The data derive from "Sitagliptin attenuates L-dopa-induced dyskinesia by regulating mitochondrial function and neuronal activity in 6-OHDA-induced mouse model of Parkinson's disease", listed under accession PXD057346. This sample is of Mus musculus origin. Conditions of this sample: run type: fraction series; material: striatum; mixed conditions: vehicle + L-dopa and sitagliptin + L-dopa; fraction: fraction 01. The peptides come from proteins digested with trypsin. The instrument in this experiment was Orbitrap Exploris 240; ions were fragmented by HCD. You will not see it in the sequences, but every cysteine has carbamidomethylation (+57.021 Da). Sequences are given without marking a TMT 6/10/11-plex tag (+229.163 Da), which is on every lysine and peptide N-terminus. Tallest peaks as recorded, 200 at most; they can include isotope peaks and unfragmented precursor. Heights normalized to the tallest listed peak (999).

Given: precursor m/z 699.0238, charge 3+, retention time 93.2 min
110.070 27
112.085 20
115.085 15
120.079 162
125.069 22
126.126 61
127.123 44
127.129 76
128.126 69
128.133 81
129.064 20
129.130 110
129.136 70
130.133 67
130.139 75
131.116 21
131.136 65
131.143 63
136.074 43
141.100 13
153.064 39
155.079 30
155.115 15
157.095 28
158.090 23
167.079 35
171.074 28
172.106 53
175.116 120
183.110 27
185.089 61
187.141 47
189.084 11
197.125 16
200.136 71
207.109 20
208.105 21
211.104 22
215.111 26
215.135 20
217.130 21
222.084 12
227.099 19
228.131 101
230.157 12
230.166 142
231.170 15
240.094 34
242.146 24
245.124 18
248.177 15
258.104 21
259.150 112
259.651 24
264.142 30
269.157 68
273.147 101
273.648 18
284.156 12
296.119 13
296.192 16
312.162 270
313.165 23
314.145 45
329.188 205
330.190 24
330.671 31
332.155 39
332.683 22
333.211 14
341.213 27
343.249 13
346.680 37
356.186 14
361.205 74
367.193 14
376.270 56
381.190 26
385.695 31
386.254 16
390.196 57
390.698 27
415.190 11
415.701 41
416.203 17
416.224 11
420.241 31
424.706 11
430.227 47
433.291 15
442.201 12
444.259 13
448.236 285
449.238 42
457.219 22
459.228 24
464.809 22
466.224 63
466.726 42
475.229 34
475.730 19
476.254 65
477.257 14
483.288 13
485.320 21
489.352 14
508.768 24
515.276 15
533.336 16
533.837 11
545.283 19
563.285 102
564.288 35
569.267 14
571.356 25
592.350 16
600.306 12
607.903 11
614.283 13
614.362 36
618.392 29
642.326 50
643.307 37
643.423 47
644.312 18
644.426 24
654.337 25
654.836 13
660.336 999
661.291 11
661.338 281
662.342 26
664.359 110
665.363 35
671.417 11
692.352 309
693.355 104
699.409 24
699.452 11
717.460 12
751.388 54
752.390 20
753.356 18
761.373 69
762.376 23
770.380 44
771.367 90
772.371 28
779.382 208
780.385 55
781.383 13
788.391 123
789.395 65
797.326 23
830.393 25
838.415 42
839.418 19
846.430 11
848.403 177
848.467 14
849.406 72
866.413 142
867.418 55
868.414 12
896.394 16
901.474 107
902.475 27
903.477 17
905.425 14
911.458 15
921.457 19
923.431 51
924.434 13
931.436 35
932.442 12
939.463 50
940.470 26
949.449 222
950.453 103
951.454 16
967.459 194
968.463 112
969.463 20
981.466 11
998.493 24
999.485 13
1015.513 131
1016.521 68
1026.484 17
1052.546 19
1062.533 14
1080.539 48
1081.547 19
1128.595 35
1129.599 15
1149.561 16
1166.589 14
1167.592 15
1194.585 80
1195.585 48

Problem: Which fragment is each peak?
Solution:
ion	m/z
y6	660.336
b4	692.352
b2	448.236
y6 isotope	661.338
y3-NH3	312.162
b7-H2O	949.449
b5	779.382
y3	329.188
b7	967.459
b6-H2O	848.403
imm. F	120.079
b6	866.413
intact tag	230.166
y9	1015.513
y7	788.391
y1	175.116
b7 isotope	968.463
a4	664.359
reporter ion	129.130
y8	901.474
b4 isotope	693.355
b7-H2O isotope	950.453
y5	563.285
int LN	228.131
y7-NH3	771.367
reporter ion	128.133
b9	1194.585
reporter ion	127.129
reporter ion	130.139
b1	361.205
b6-H2O isotope	849.406
int LN-CO	200.136
reporter ion	129.136
reporter ion	128.126
b5-H2O	761.373
y9 isotope	1016.521
reporter ion	130.133
y4	476.254
reporter ion	131.136
y7 isotope	789.395
reporter ion	131.143
reporter ion	126.126
int SP	185.089
b5 isotope	780.385
b6 isotope	867.418
a5	751.388
a7	939.463
y6-H2O	642.326
b9 isotope	1195.585
b8	1080.539
b2-H2O	430.227
int TL-CO	187.141
int SPF-H2O	314.145
y7-H2O	770.380
reporter ion	127.123
a6	838.415
b2 isotope	449.238
int SPF	332.155
y6-NH3	643.307
int SP-H2O	167.079
y10	1128.595
a4 isotope	665.363
y5 isotope	564.288
y6++	330.671
y7-H2O++	385.695
a2	420.241
int PG	155.079
y7-NH3 isotope	772.371
int ST-H2O	171.074
int SP-CO	157.095
y8 isotope	902.475
int LNL	341.213
y2-NH3	215.111
y6 2nd isotope	662.342
a7 isotope	940.470
y9-NH3	998.493
y3 isotope	330.190
y4-NH3	459.228
int LQ	242.146
b5-H2O isotope	762.376
y3-NH3 isotope	313.165
y1-NH3	158.090
int PF-CO	217.130
b7 2nd isotope	969.463
imm. R-NH3	112.085
int TL	215.135
a5 isotope	752.390
a6 isotope	839.418
b3	545.283
a8	1052.546
b8 isotope	1081.547
int PF	245.124
y6-NH3 isotope	644.312
y8 2nd isotope	903.477
int TL-H2O	197.125
b7-H2O 2nd isotope	951.454
y10 isotope	1129.599
a9 isotope	1167.592
intact tag isotope	231.170
y4 isotope	477.257
a9	1166.589
int NLQ	356.186
a1	333.211
b8-H2O	1062.533
b5 2nd isotope	781.383
b6 2nd isotope	868.414
int ST	189.084

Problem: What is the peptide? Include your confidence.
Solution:
* MSPFSSTLNLQPSFPGR, probability 0.99

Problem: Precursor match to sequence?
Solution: The calculated value is m/z 699.0330, and the resulting error is -13.1 ppm.